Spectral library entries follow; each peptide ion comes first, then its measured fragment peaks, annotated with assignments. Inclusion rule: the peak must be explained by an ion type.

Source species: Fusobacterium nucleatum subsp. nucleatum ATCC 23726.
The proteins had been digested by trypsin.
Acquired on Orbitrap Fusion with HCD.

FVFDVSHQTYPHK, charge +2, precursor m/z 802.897
136.0758: 12 [imm(Y)]
147.1129: 38 [y1+]
219.1495: 100 [a2+]
247.1446: 55 [b2+]
266.1616: 14 [y2-H2O+]
284.1725: 24 [y2+]
362.1720: 16 [int VFD]
363.2143: 16 [y3-H2O+]
381.2252: 60 [y3+]
509.2410: 15 [b4+]
645.3369: 14 [y5+]
679.8309: 11 [y11++]
756.3719: 11 [y6-NH3+]
773.3953: 10 [y6+]
910.4551: 14 [y7+]
997.4868: 27 [y8+]
1061.5056: 9 [b9+]
1096.5536: 12 [y9+]
1211.5842: 10 [y10+]
1358.6510: 18 [y11+]
ID confidence: 0.99

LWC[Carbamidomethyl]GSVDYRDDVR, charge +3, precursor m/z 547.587
136.0759: 32 [imm(Y)]
158.0928: 4 [y1-NH3+]
159.0920: 17 [imm(W)]
175.1193: 17 [y1+]
218.0600: 3 [int C[Carbamidomethyl]G]
257.1616: 5 [y2-NH3+]
272.1767: 20 [a2+]
274.1882: 100 [y2+]
287.0816: 3 [int C[Carbamidomethyl]GS-H2O]
300.1718: 9 [b2+]
305.0923: 6 [int C[Carbamidomethyl]GS]
389.2156: 5 [y3+]
412.2079: 25 [y6++]
435.1996: 2 [int DYR]
504.2432: 2 [y4+]
550.2274: 25 [int DYRD]
591.2829: 9 [y10++]
662.7884: 4 [y11-NH3++]
671.2983: 24 [y11++]
764.3359: 6 [y12++]
806.3869: 4 [y6-NH3+]
921.4086: 6 [y7-NH3+]
ID confidence: 0.99